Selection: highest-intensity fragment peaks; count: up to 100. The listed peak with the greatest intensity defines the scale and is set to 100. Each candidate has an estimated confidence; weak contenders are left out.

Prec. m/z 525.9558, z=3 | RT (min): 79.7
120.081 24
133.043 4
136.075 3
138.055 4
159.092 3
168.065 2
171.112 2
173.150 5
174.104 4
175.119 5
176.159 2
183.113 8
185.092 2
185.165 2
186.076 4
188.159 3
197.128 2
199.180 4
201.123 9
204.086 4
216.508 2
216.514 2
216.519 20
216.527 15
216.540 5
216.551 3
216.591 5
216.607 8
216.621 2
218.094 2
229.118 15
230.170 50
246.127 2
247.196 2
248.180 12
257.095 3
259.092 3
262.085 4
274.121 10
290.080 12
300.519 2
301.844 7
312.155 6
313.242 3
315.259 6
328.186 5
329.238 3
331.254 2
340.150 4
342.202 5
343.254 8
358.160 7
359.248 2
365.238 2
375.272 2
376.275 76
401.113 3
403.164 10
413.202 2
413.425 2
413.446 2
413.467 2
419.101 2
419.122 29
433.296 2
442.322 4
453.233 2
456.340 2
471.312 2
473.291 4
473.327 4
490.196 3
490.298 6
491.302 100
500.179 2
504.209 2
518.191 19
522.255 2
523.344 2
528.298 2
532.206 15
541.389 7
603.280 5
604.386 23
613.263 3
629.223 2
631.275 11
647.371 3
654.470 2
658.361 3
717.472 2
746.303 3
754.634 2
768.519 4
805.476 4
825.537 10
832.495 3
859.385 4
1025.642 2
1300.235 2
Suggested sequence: IC[+57.0215]EEVLDLLDK[+229.1629] (high, 99%)
Mods: carbamidomethylation on C2 and a TMT 6/10/11-plex tag on K11
Formula: C66[13C]4H119N14[15N]O23S
Calculated mass: 1574.8429 Da
Backbone bonds with an ion: 9 of 10
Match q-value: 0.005
Protein: 14-3-3zeta (A0A977THL2)
Ion assignments: y1 = 376.275, y2 = 491.302, y3 = 604.386, y4 = 717.472, y5 = 832.495, y6(2+) = 473.291, b2 = 274.121, b3 = 403.164, b4 = 532.206, b5 = 631.275, b7 = 859.385, y1-17 = 359.248, b5-18 = 613.263, a2 = 246.127, a4 = 504.209, a5 = 603.280, int VLD = 328.186, int EEV-18 = 340.150, int EVL = 342.202, int EEV = 358.160, int C[+57.0215]EE-18 = 401.113, int C[+57.0215]EE = 419.122, int C[+57.0215]EEV = 518.191, imm. C(cam) = 133.043, intact tag = 230.170

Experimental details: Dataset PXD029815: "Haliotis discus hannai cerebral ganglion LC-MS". The sample comes from Haliotis discus hannai. Sample conditions: run type: fraction series; material: cerebral ganglion; time of day: 00:00 (group D) and 12:00 (group L) mixed in TMT set. Digested with trypsin. Acquisition details: instrument LTQ FT, fragmentation HCD.